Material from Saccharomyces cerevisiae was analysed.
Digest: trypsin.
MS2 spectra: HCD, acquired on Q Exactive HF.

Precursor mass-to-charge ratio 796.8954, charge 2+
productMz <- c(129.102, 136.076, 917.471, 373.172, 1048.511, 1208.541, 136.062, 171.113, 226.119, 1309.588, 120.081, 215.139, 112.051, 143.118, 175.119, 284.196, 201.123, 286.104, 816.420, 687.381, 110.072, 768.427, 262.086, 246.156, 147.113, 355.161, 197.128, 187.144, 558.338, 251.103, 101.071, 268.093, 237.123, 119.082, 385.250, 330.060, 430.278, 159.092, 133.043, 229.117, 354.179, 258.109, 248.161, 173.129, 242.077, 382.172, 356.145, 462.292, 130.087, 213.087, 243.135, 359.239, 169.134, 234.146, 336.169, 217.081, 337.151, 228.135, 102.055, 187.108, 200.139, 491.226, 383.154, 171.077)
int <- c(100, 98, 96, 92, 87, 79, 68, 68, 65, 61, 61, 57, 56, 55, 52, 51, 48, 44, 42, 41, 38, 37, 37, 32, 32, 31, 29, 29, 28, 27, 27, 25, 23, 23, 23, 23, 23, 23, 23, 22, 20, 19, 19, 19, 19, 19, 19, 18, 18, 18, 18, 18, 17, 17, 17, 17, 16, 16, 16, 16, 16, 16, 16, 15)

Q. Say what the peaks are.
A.
175.119	y1
246.156	y2
359.239	y3
430.278	y4
558.338	y5
687.381	y6
816.420	y7
917.471	y8
1048.511	y9
1208.541	y10
1309.588	y11
171.113	b2
284.196	b3
143.118	a2
101.071	immonium Q
102.055	immonium E
133.043	immonium C(cam)

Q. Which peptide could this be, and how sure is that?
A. GLLTC(+57.02)MTEEQALAR
Conf.: firm

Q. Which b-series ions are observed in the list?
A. b2 and b3.

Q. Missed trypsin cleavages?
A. No site was missed.

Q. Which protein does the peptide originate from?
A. 6,7-dimethyl-8-ribityllumazine synthase (RIB4, P50861), residues 124 to 137.